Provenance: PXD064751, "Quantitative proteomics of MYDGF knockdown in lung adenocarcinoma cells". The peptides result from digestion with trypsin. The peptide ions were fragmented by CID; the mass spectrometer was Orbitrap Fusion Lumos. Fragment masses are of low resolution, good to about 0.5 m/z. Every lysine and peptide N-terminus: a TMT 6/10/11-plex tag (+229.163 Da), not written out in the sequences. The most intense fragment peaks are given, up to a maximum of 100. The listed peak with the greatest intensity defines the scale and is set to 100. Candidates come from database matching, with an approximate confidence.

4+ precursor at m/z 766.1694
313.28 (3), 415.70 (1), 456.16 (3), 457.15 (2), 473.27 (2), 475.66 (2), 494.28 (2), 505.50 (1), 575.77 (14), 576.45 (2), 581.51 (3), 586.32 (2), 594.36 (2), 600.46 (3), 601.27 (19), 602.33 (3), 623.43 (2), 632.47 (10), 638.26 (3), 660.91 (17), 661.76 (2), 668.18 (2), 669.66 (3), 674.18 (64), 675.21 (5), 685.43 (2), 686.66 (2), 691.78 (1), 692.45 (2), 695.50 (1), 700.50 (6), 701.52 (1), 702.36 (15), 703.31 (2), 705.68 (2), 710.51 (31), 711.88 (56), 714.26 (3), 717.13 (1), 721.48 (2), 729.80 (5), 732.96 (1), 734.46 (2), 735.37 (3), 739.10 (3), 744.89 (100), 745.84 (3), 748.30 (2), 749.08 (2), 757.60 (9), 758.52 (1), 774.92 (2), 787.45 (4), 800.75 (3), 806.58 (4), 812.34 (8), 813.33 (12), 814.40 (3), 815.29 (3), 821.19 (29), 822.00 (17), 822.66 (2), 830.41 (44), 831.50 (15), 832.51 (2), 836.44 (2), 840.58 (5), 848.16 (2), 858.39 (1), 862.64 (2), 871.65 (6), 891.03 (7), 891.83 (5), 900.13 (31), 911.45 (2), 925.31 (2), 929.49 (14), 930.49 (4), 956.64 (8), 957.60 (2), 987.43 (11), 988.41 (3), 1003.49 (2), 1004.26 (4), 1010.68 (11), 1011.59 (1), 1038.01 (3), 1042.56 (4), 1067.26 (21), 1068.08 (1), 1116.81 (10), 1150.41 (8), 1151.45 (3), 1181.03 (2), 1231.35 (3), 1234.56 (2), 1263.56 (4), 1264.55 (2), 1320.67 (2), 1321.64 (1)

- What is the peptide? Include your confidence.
  FNYGFEYLGVQDKLVQTPLTDR, 0.99

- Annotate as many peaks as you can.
  601.27 is y5+; 602.33 is y5+ isotope; 660.91 is b9++; 702.36 is y6+; 703.31 is y6+ isotope; 710.51 is b10++; 813.33 is y7-NH3+; 814.40 is y7-NH3+ isotope; 830.41 is y7+; 831.50 is y7+ isotope; 871.65 is y13++; 900.13 is y14++; 911.45 is y8-H2O+; 929.49 is y8+; 930.49 is y8+ isotope; 956.64 is y15++; 987.43 is b6+; 988.41 is b6+ isotope; 1010.68 is b13++; 1038.01 is y16++; 1042.56 is y9+; 1067.26 is b14++; 1116.81 is b15++; 1150.41 is b7+; 1151.45 is b7+ isotope; 1263.56 is b8+; 1264.55 is b8+ isotope; 1320.67 is b9+; 1321.64 is b9+ isotope